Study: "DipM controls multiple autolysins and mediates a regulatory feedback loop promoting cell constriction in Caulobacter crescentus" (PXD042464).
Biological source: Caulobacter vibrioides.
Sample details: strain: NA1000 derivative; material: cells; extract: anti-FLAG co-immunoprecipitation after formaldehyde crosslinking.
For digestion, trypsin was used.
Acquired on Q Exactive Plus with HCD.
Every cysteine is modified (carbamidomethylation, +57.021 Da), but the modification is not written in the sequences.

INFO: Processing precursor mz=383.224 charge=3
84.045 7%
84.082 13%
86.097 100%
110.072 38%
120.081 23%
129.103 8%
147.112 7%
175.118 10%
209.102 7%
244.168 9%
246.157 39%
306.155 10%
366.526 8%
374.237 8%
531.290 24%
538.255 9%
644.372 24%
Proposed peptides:
1. VPAHVLGLDAR | fairly high, 90%
Elemental formula: C51H86N16O14; Monoisotopic mass: 1146.6509 Da; Share of listed intensity explained: 73%; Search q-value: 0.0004; Observed mass: 1146.650 Da; Order not fixed by the main ion series: V1-V5, G7-D9
Explained peaks:
- imm L/I, 86.097
- y2, 246.157
- imm H, 110.072
- y5, 531.290
- y6, 644.372
- y1, 175.118
- int(PAH), 306.155
- int(AH), 209.102